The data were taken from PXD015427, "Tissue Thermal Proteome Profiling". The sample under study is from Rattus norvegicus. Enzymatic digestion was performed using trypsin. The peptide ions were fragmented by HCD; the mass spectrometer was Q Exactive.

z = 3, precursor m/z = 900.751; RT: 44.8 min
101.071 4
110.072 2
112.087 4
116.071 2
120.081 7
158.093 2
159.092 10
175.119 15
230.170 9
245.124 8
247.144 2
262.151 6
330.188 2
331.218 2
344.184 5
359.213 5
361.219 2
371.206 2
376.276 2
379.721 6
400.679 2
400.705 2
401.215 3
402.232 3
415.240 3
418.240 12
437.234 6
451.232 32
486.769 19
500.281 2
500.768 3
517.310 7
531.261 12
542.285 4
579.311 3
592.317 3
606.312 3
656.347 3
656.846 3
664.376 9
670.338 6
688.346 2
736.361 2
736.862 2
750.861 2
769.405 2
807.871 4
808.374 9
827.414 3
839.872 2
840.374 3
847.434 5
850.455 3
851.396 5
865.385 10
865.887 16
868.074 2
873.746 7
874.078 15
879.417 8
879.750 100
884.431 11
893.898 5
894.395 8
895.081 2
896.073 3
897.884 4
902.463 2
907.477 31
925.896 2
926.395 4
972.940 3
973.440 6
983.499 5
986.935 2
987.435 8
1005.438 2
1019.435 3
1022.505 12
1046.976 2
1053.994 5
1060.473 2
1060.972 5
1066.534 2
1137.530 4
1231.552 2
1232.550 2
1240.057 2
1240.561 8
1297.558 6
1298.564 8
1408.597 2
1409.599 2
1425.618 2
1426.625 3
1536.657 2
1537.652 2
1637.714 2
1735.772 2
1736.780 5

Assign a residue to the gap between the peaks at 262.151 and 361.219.
The difference is 99.068, which corresponds to valine (V), residue mass 99.068.

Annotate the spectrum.
imm(Q): 101.07
imm(R-NH3): 112.09
imm(F): 120.08
y1-NH3: 158.09
imm(W): 159.09
y1: 175.12
tag ion: 230.17
y2-NH3: 245.12
y2: 262.15
a1: 331.22
b4++: 344.18
b1: 359.21
y3: 361.22
DRV internal: 371.21
y4-NH3: 401.22
y4: 418.24
b6++: 451.23
y5-NH3: 500.28
b7++: 500.77
y5: 517.31
b3: 531.26
y6: 664.38
b4-NH3: 670.34
b5-NH3: 769.41
b12++: 839.87
b12++ 13C: 840.37
y7: 850.46
parent-CH4SO+++: 879.42
b6-NH3: 884.43
parent-NH3+++: 895.08
y8: 907.48
b14++: 925.90
b14++ 13C: 926.40
b7-NH3: 983.50
y9: 1022.51
y10: 1137.53
y11: 1297.56
y11 13C: 1298.56
y12-NH3: 1408.60
y12-NH3 13C: 1409.60
y12: 1425.62
y12 13C: 1426.63
y13-NH3: 1536.66
y13-NH3 13C: 1537.65

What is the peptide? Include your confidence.
1) [TMT6plex]-EGDRVDVM[Oxidation]QQC[Carbamidomethyl]DDGWFVGVSR (confidence 99%)

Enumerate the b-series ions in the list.
b1, b3, b4, b6, b7, b12 and b14.

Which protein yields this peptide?
Vinexin (Sorbs3, A6HTJ5), residues 697 to 717.

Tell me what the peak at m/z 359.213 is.
The signal at m/z 359.213 corresponds to b1, namely the first residue (E), charge 1+.

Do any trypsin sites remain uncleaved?
Yes: after R4 (1 in all).